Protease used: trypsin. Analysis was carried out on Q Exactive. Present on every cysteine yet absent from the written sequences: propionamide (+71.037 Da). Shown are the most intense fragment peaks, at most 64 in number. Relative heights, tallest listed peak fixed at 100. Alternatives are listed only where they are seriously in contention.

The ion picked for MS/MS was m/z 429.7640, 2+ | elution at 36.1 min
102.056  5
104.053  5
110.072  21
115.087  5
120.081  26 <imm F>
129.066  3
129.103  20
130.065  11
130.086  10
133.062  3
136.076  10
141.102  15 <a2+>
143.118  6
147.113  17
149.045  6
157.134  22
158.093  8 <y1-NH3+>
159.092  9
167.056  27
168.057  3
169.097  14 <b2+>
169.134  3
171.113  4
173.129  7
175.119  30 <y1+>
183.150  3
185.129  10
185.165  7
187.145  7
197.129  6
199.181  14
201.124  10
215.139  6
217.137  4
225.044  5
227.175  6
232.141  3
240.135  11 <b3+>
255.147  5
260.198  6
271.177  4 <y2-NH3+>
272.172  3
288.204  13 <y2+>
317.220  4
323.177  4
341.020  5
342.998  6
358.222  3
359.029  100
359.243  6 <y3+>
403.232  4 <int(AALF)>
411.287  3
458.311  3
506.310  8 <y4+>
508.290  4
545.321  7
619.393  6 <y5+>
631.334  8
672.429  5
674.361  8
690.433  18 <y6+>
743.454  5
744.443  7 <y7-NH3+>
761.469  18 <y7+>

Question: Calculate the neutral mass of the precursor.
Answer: Applying (m/z − 1.00728) × 2 yields 857.513 Da.

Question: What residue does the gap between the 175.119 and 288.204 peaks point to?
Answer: The difference is 113.085, which corresponds to leucine or isoleucine (L/I), residue mass 113.084.

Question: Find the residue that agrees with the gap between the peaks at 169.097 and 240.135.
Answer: Here the gap is 71.038, a match for alanine (A) with its residue mass of 71.037.

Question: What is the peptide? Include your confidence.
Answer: PAALFAIR - almost certain, 99%

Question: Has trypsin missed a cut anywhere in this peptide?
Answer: None were missed.

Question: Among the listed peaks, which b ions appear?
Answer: b2 and b3.